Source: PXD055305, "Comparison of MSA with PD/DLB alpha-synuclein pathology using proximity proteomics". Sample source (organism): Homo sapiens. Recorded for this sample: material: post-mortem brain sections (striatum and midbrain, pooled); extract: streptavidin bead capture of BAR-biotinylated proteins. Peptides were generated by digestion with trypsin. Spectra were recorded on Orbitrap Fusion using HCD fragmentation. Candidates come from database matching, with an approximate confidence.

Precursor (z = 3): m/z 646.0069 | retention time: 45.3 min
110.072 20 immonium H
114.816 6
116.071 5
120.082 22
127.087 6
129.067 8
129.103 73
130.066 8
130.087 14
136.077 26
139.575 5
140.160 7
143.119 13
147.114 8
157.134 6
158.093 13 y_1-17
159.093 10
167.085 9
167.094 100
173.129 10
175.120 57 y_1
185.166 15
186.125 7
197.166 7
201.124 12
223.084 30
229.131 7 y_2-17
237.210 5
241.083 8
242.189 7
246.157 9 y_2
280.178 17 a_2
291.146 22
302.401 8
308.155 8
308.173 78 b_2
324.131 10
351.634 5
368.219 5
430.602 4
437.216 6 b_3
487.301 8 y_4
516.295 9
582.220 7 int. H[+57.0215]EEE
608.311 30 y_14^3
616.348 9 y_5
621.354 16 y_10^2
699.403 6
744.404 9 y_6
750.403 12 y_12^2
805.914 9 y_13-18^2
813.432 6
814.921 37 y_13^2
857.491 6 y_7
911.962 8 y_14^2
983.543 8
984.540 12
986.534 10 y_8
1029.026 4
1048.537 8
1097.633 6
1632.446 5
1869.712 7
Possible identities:
#1 IH[+57.0215]EEEVRELQEQLAR [moderate]
#2 [+57.0215]-IHEEEVRELQEQLAR [very weak]
Localization is not certain.
Source protein: Glial fibrillary acidic protein (GFAP, P14136); Taxon: Homo sapiens; Precursor neutral mass: 1934.999 Da